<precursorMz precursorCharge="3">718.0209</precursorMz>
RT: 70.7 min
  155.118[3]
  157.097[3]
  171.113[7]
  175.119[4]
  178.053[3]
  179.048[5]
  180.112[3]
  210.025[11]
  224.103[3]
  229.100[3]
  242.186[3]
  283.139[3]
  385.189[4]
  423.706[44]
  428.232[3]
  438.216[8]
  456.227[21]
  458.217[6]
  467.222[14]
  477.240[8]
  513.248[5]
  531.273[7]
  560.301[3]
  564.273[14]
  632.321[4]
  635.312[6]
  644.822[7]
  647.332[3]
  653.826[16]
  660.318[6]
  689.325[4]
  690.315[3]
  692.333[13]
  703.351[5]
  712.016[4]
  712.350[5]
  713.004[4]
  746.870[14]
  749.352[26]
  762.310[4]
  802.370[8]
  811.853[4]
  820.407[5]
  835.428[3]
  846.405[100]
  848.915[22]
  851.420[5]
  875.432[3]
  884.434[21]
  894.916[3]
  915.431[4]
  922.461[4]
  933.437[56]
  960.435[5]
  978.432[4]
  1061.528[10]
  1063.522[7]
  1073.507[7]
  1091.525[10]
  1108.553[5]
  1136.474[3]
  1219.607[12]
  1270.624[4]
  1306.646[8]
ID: C[Pyro-carbamidomethyl]LKAGFSSGSLKSPGGASGGSTR, moderate, 70%
Observed mass: 2151.041 Da
Peak annotations: 175.119: y1+, 477.240: y5+, 564.273: y6+, 635.312: y7+, 692.333: y8+, 749.352: y9+, 846.405: y10+, 423.706: y10++, 933.437: y11+, 467.222: y11++, 1061.528: y12+, 531.273: y12++, 703.351: y16++, 746.870: y17++, 820.407: y18++, 848.915: y19++, 884.434: y20++, 385.189: b3+, 456.227: b4+, 513.248: b5+, 660.318: b6+, 978.432: b10+, 1091.525: b11+, 1219.607: b12+, 1306.646: b13+, 653.826: b13++, 915.431: y11-H2O+, 458.217: y11-H2O++, 875.432: y20-H2O++, 438.216: b4-H2O+, 1073.507: b11-H2O+, 644.822: b13-H2O++, 229.100: a2+, 428.232: a4+, 632.321: a6+, 1063.522: a11+, 712.016: precursor-H2O+++, 712.350: precursor-NH3+++, 242.186: internal LK, 283.139: internal PGGA

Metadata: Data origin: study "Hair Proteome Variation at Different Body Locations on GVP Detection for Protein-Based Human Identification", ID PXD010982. The biological material was derived from Homo sapiens. Experimental condition: material: hair. Digestion of the proteins employed trypsin. Instrument: Q Exactive, HCD.